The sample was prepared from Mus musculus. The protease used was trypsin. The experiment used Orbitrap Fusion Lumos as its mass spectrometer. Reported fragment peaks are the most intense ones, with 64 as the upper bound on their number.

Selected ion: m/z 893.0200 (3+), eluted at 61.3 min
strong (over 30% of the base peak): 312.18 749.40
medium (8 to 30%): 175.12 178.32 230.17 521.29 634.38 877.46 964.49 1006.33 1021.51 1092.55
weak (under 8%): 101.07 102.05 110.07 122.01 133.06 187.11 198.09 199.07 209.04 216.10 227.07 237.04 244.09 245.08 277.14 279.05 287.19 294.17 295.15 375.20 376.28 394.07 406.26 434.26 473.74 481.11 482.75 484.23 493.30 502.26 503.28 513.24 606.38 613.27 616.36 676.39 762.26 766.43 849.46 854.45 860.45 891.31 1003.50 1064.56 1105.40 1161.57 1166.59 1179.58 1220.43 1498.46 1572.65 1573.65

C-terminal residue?
Arginine, written R.

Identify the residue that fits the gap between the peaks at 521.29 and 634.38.
The two peaks differ by 113.09; this matches leucine or isoleucine (L/I), residue mass 113.08.

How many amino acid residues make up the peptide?
Its length is 22 residues.

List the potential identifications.
(tmt)-GFSLDQSGASC(mmts)EDVDEC(mmts)EGN(deam)HR - firm

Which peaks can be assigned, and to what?
175.12 = y1, 312.18 = y2, 484.23 = y4, 613.27 = y5, 762.26 = y6, 891.31 = y7, 1006.33 = y8, 1105.40 = y9, 1220.43 = y10, 1498.46 = y12, 287.19 = b1, 434.26 = b2, 521.29 = b3, 634.38 = b4, 749.40 = b5, 877.46 = b6, 964.49 = b7, 1021.51 = b8, 1092.55 = b9, 1179.58 = b10, 1572.65 = b13, 294.17 = y2-H2O, 295.15 = y2-NH3, 503.28 = b3-H2O, 616.36 = b4-H2O, 1003.50 = b8-H2O, 1161.57 = b10-H2O, 406.26 = a2, 493.30 = a3, 606.38 = a4, 849.46 = a6, 1064.56 = a9, 198.09 = internal QS-H2O, 209.04 = internal SC(mmts)-CO, 216.10 = internal QS, 227.07 = internal ED-H2O, 237.04 = internal SC(mmts), 244.09 = internal DQ, 245.08 = internal ED, 279.05 = internal C(mmts)E, 394.07 = internal C(mmts)ED, 481.11 = internal SC(mmts)ED, 101.07 = immonium Q, 102.05 = immonium E, 110.07 = immonium H, 230.17 = cleaved tag, 1573.65 = b13 M+1

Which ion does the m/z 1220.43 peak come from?
m/z 1220.43 corresponds to y10, i.e. the last 10 residues (DVDECEGNHR), charge 1+.

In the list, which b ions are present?
b1, b2, b3, b4, b5, b6, b7, b8, b9, b10 and b13.